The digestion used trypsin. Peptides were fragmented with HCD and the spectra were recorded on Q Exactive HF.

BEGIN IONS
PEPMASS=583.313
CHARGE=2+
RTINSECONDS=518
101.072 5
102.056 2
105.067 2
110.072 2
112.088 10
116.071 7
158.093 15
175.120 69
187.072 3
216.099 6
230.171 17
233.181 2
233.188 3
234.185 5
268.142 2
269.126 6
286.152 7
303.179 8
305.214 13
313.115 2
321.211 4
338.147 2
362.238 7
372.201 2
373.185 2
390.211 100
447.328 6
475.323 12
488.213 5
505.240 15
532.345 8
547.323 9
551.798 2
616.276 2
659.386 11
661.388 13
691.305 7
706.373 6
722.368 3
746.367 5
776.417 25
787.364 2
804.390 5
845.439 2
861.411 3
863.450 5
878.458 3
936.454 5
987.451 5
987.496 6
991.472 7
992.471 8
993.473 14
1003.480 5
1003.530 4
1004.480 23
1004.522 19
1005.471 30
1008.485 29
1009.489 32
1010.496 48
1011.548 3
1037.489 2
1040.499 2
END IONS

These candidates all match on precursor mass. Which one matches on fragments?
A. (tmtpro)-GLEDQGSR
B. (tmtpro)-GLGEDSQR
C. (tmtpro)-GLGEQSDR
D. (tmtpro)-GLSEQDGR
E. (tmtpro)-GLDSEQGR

B fits best. Ion types: b and y; matched: 5 for A, 12 for B, 8 for C, 5 for D and 5 for E.

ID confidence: 0.99
Fragment matches: {"175.120": "y1", "303.179": "y2", "390.211": "y3", "505.240": "y4", "691.305": "y6", "804.390": "y7", "362.238": "b1", "475.323": "b2", "532.345": "b3", "661.388": "b4", "776.417": "b5", "863.450": "b6", "158.093": "y1-NH3", "286.152": "y2-NH3", "372.201": "y3-H2O", "373.185": "y3-NH3", "488.213": "y4-NH3", "616.276": "y5-H2O", "787.364": "y7-NH3", "845.439": "b6-H2O", "447.328": "a2", "187.072": "GE internal", "216.099": "SQ internal", "101.072": "Imm-Q", "102.056": "Imm-E", "112.088": "Imm-R-NH3", "305.214": "whole tag"}